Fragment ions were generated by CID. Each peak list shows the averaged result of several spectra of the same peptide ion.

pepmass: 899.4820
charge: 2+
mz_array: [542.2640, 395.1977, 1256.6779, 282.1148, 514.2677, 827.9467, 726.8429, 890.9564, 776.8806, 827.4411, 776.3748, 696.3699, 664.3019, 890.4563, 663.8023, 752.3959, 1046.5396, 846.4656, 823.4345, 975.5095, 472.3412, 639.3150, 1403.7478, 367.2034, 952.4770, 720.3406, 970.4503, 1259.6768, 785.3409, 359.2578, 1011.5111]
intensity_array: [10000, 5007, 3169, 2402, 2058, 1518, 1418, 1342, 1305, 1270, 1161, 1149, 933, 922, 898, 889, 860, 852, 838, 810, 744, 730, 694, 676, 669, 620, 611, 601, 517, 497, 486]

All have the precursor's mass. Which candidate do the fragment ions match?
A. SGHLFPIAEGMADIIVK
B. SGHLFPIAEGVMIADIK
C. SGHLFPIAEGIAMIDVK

A (SGHLFPIAEGMADIIVK). Matching b and y ions: 18 for A, 13 for B and 14 for C.

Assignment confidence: 99%
Marked peaks:
282.1148  b3
359.2578  y3
367.2034  a4
395.1977  b4
472.3412  y4
514.2677  a5
542.2640  b5
639.3150  b6
663.8023  b13(2+)
664.3019  b13(2+) 13C
720.3406  b14(2+)
752.3959  b7
776.8806  b15(2+)
823.4345  b8
827.4411  y15(2+)
827.9467  y15(2+) 13C
846.4656  y8
890.4563  p-18(2+)
890.9564  p-17(2+)
952.4770  b9
975.5095  y9
1046.5396  y10
1256.6779  y12
1403.7478  y13